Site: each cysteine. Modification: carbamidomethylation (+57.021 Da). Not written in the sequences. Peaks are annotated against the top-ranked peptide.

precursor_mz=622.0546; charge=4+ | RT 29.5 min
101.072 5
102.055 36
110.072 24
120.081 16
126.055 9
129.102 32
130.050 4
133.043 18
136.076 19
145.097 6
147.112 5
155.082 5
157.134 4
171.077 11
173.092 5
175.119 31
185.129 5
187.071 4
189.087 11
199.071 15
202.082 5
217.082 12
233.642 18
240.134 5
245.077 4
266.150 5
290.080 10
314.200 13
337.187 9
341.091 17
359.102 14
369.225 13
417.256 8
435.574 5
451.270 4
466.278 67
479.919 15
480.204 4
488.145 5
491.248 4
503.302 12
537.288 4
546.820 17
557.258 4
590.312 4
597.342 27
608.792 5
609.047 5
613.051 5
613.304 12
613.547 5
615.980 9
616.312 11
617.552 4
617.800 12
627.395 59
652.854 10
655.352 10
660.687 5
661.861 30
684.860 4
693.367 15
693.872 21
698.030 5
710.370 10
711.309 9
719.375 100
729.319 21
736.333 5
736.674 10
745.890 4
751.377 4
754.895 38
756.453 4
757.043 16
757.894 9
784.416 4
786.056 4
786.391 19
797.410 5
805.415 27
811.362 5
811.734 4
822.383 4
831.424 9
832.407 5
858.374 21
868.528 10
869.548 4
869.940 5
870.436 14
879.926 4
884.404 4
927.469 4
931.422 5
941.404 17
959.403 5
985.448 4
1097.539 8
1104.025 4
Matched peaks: 175.119 = y1, 417.256 = y3, 627.395 = y5, 314.200 = y5^2+, 868.528 = y7, 503.302 = y8^2+, 546.820 = y9^2+, 597.342 = y10^2+, 661.861 = y11^2+, 719.375 = y12^2+, 479.919 = y12^3+, 754.895 = y13^2+, 805.415 = y14^2+, 537.288 = y14^3+, 869.940 = y15^2+, 660.687 = y17^3+, 757.043 = y19^3+, 786.056 = y20^3+, 217.082 = b2, 652.854 = y11-18^2+, 710.370 = y12-18^2+, 745.890 = y13-18^2+, 199.071 = b2-18, 359.102 = b3-18, 488.145 = b4-18, 729.319 = b6-18, 858.374 = b7-18, 959.403 = b8-18, 480.204 = b8-18^2+, 102.055 = a1, 189.087 = a2, 617.552 = prec-18^4+, 617.800 = prec-17^4+, 145.097 = int. TA-28, 155.082 = int. TA-18, 173.092 = int. TA, 187.071 = int. AD, 245.077 = int. DE, 290.080 = int. CE, 101.072 = Imm-Q, 110.072 = Imm-H, 133.043 = Imm-C(cam)
Matches:
* ESCEKLETADETSHLQPLNKR, 99%
Molecular formula: C102H169N31O39S | Calculated monoisotopic mass: 2484.1915 Da | Matched intensity: 56% | From protein: Zinc finger ZZ-type and EF-hand domain-containing protein 1 (ZZEF1, O43149) | Protein positions: 1439-1459 | Species: Homo sapiens | Neutral mass: 2484.189 Da

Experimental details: Species of origin: Homo sapiens. Conditions of this sample: strain: HEK293T; medium: DMEM with 10% fetal calf serum and 2 mM glutamine; method: Q Exactive, HCD, label-free. The enzyme used for digestion was trypsin. MS2 fragmentation method: HCD.